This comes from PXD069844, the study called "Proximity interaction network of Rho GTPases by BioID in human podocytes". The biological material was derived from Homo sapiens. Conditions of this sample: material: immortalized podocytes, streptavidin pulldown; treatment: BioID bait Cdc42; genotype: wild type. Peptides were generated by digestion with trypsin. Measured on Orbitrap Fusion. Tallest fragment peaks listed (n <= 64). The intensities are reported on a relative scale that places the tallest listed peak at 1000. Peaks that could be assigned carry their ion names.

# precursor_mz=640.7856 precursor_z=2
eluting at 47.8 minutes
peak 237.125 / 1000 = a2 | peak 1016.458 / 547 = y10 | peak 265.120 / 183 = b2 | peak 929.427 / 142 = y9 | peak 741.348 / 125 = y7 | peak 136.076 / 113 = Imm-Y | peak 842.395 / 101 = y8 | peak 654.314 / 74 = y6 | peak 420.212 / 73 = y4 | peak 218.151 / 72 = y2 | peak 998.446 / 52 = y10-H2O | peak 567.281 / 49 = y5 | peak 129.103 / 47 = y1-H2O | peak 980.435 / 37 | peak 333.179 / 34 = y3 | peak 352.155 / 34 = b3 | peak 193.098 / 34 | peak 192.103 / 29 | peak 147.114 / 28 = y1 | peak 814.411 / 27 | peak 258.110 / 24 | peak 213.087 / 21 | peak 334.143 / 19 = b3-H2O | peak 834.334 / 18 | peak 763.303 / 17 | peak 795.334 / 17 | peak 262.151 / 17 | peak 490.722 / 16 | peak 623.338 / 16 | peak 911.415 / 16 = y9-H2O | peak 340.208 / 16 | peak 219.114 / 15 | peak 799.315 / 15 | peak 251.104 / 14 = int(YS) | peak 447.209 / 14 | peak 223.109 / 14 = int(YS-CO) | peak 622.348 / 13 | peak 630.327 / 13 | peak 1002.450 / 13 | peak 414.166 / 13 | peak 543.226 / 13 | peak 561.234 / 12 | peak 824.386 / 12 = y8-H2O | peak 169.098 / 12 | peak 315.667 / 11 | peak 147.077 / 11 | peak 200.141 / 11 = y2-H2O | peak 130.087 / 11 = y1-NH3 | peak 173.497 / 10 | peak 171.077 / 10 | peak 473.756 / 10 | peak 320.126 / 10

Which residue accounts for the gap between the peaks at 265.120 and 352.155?
The gap is 87.035, which matches serine (S), residue mass 87.032.

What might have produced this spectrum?
TYSSTSSFSDAK, probability 99%

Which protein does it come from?
Nostrin (NOSTRIN, Q8IVI9), residues 329 to 340.

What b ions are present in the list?
b2 and b3.

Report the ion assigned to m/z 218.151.
m/z 218.151 is assigned as y2, that is, the last 2 residues (AK), charge 1+.